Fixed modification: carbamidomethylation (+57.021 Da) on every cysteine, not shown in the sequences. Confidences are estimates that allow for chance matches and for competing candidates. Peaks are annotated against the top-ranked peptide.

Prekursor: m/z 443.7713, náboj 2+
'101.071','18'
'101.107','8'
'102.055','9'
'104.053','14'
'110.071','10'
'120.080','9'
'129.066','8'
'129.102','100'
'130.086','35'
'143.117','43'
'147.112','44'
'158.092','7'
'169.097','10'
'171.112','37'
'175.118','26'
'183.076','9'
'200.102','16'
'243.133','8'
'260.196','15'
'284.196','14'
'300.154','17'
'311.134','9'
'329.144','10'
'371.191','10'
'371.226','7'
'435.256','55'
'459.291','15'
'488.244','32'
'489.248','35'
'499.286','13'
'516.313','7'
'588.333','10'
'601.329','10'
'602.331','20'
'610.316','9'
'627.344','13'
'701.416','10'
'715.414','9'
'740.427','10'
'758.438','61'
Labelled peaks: 147.112 [y1+ +K], 260.196 [y2+ +I], 459.291 [y4+ +AQ], 588.333 [y5+ +E], 701.416 [y6+ +L], 758.438 [y7+ +G], 499.286 [b5+], 627.344 [b6+ +Q], 740.427 [b7+ +I], 129.102 [y1-H2O+], 130.086 [y1-NH3+], 371.226 [y3-NH3+], 169.097 [b2-NH3+], 610.316 [b6-NH3+], 101.107 [a1+], 435.256 [parent-NH3++], 300.154 [internal GLE], 311.134 [internal EAQ-H2O], 329.144 [internal EAQ], 371.191 [internal GLEA], 101.071 [Imm-Q], 102.055 [Imm-E]
First choice: KGLEAQIK - 0.99
PTMs: none
Chemical formula: C39H71N11O12
Calculated mass: 885.5284 Da
Precursor mass error: -0.4 ppm
Share of listed intensity explained: 61%
Measured neutral mass: 885.528 Da

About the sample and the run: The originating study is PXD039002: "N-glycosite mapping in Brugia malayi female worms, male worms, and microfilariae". The sample was obtained from Brugia malayi. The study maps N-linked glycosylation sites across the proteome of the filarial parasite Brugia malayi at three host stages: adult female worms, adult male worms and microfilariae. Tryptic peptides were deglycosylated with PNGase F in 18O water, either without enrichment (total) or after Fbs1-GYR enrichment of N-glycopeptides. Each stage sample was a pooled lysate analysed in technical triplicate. Sample details: material: whole worms; time: adult male; treatment: PNGase F deglycosylation in 18O water; extract: total tryptic peptides (no enrichment). Digestion enzyme: trypsin. For these measurements the instrument was Q Exactive.